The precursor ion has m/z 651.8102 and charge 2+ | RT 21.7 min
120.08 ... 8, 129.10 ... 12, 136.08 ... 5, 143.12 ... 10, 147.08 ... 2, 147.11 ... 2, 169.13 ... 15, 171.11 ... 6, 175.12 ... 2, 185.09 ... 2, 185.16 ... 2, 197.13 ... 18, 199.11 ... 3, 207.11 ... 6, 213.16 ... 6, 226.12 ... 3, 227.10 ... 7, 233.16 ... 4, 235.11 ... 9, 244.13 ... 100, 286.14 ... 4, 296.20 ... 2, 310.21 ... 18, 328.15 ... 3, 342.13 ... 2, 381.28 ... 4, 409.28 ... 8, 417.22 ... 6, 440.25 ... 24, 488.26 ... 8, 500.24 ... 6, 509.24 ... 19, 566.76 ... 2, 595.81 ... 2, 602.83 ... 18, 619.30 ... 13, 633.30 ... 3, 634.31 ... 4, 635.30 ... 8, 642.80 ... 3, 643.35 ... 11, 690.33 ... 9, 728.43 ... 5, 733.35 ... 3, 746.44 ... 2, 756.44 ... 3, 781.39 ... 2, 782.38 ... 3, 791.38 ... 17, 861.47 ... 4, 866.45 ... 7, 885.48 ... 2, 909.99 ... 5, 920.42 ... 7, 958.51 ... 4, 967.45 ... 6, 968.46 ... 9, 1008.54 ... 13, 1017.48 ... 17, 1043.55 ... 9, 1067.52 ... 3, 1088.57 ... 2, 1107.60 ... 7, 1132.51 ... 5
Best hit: GIDPETAMAGANR (0.99)
Molecular formula: C52H87N17O20S; Bonds covered: 9 of 12; Protein match: MazG family protein (Amuc_0571, B2UPD1); Location: 218-230; Organism: Akkermansia muciniphila
Assigned peaks: 175.12 y1, 417.22 y4, 488.26 y5, 619.30 y6, 690.33 y7, 791.38 y8, 920.42 y9, 1017.48 y10, 509.24 y10^2+, 1132.51 y11, 566.76 y11^2+, 171.11 b2, 286.14 b3, 500.24 y10-18^2+, 143.12 a2, 642.80 precursor-18^2+, 328.15 int(PET), 342.13 int(DPE)
Probably co-isolated: VPVFDTVAEAKK, charge 2, m/z 652.36; its peaks: 147.11 y1, 197.13 b2, 296.20 b3, 746.44 y7, 861.47 y8, 1008.54 y9, 1107.60 y10

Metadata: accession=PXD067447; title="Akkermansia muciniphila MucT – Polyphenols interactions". Species sampled: Akkermansia muciniphila ATCC BAA-835. Experimental condition: strain: MucT (ATCC BAA-835); material: cells; medium: basal medium; treatment: vehicle control; time: 12 h. Proteolysis was carried out with trypsin. The instrument in this experiment was Orbitrap Exploris 480; ions were fragmented by HCD.